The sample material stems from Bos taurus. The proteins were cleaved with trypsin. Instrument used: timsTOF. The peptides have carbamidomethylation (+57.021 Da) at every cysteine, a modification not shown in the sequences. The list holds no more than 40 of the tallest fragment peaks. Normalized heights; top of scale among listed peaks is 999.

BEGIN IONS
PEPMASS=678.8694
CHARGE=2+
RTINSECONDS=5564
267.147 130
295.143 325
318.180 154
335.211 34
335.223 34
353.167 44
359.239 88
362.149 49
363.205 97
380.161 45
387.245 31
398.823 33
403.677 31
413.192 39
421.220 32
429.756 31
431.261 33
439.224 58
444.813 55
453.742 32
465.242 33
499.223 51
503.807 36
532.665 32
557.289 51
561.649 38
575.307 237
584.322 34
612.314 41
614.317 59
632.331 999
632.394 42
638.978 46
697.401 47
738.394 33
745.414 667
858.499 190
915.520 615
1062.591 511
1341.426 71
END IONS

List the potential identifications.
FFFGLLGTDLAR
How sure: confident, 99%

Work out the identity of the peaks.
359.24 y3+ +LAR; 575.31 y5+ +TD; 632.33 y6+ +G; 745.41 y7+ +L; 858.50 y8+ +L; 429.76 y8++; 915.52 y9+ +G; 1062.59 y10+ +F; 295.14 b2+ +FF; 499.22 b4+ +FG; 612.31 b5+ +L; 614.32 y6-H2O+; 267.15 a2+; 584.32 a5+; 318.18 internal FGL; 431.26 internal FGLL